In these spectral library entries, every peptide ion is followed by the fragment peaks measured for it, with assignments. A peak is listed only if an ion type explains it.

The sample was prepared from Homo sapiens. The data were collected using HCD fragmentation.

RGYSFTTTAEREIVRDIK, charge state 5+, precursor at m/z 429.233
120.081 100 Imm-F
129.102 13 y(1)-H2O+
130.086 20 y(1)-NH3+
136.076 11 Imm-Y
147.113 15 y(1)+
175.107 10 internal TT-CO
185.092 4 internal TT-H2O
203.102 6 internal TT
214.130 7 b(2)+
260.197 26 y(2)+
349.198 13 a(3)+
377.193 18 b(3)+
425.630 8 precursor-H2O^5
425.830 9 precursor-NH3^5
426.031 4 precursor-NH3^5 isotope
426.234 3 precursor-NH3^5 2nd isotope
436.231 15 a(4)+
443.922 5 y(11)+++
446.215 15 b(4)-H2O+
464.225 45 b(4)+
477.605 6 y(12)+++
511.284 5 y(13)+++
579.335 3 y(9)++
583.300 9 a(5)+
606.340 4 y(10)-NH3++
611.294 12 b(5)+
614.855 17 y(10)++
656.379 4 y(11)-H2O++
656.871 6 y(11)-NH3++
665.379 36 y(11)++
715.901 15 y(12)++
766.430 4 y(13)++
Certainty: 0.99

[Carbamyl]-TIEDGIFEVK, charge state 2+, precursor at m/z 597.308
117.066 10 a(1)+
120.081 30 Imm-F
129.102 22 y(1)-H2O+
130.086 21 y(1)-NH3+
145.061 40 b(1)+
147.113 46 y(1)+
215.139 49 internal IE-CO
228.171 10 y(2)-H2O+
240.134 83 b(2)-H2O+
243.134 20 internal IE
245.076 7 internal ED
246.181 72 y(2)+
258.145 16 b(2)+
277.118 80 internal FE
284.088 11 internal EDG-H2O
286.140 39 internal DGI
302.098 23 internal EDG
318.180 13 internal GIF
357.213 47 y(3)-H2O+
358.161 13 internal IED
369.177 33 b(3)-H2O+
375.223 33 y(3)+
376.186 10 internal FEV
387.187 26 b(3)+
390.202 10 internal IFE
415.182 27 internal IEDG
433.208 13 internal DGIF
447.224 23 internal GIFE
522.292 89 y(4)+
559.234 16 b(5)+
635.372 10 y(5)+
672.321 9 b(6)+
692.398 58 y(6)+
807.424 74 y(7)+
819.388 8 b(7)+
918.457 34 y(8)-H2O+
936.468 100 y(8)+
1049.548 13 y(9)+
Certainty: 0.99

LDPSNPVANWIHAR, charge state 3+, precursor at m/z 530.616
110.073 23 Imm-H
159.093 40 Imm-W
175.120 55 y(1)+
201.126 62 a(2)+
229.120 37 b(2)+
246.159 17 y(2)+
281.128 42 internal PSN-H2O
299.138 16 internal PSN
383.218 75 y(3)+
496.303 57 y(4)+
523.779 12 y(9)-NH3++
532.298 38 y(9)++
682.384 22 y(5)+
796.428 22 y(6)+
867.463 100 y(7)+
966.528 34 y(8)+
Certainty: 0.99